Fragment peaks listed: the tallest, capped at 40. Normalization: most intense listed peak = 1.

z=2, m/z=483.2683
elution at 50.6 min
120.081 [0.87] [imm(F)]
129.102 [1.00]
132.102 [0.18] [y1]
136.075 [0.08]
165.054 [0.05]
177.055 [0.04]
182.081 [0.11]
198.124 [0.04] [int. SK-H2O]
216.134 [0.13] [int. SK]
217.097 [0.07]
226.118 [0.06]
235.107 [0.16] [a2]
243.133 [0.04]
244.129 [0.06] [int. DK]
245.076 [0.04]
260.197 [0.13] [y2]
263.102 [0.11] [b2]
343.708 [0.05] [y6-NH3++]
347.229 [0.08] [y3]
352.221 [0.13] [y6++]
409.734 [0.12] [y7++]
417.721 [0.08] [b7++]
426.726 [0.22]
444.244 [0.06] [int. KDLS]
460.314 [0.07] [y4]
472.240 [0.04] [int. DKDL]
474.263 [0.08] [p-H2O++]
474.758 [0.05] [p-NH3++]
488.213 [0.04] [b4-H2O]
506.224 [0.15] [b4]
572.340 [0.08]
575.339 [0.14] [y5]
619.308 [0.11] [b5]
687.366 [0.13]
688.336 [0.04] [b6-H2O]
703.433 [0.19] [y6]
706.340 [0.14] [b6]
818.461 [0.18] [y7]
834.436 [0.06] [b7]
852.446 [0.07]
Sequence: FDKDLSKL (confidence 99%)
PTMs: none | Elemental formula: C44H72N10O14 | Calculated mass: 964.5229 Da | Precursor error: -0.9 ppm | Intensity explained: 64% | Cleavages seen: 7 of 7

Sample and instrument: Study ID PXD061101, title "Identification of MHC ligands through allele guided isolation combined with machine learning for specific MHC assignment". The sample was obtained from Homo sapiens. Sample conditions: strain: LP-1; material: cell line MHC class I immunopeptides; extract: 20% acetonitrile C18 elution. Take into account that no protease digestion was applied to these peptides. Mass spectrometer Q Exactive, fragmentation HCD.